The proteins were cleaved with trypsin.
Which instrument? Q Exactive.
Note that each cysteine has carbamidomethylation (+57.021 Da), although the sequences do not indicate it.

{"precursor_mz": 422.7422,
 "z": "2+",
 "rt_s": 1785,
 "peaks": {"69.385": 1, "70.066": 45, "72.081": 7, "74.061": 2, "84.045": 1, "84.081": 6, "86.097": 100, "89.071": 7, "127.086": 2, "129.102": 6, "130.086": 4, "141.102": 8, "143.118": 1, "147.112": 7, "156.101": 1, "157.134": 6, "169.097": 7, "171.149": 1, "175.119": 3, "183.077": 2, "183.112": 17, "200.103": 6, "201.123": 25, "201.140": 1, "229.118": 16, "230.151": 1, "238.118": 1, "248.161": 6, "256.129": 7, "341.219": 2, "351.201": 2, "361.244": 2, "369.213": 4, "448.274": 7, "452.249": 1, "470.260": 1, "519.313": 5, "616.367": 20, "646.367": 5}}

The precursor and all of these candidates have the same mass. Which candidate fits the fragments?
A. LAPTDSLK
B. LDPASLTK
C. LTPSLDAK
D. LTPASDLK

B

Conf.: 99%
Fragment assignments: immonium P (70.066) | immonium T (74.061) | immonium K-NH3 (84.081) | immonium L/I (86.097) | y1-H2O (129.102) | y1-NH3 (130.086) | PA-CO internal (141.102) | y1 (147.112) | PA internal (169.097) | a2 (201.123) | b2 (229.118) | y2-H2O (230.151) | PAS-H2O internal (238.118) | y2 (248.161) | PAS internal (256.129) | y3 (361.244) | PASL internal (369.213) | y4 (448.274) | PASLT internal (470.260) | y5 (519.313) | y6 (616.367)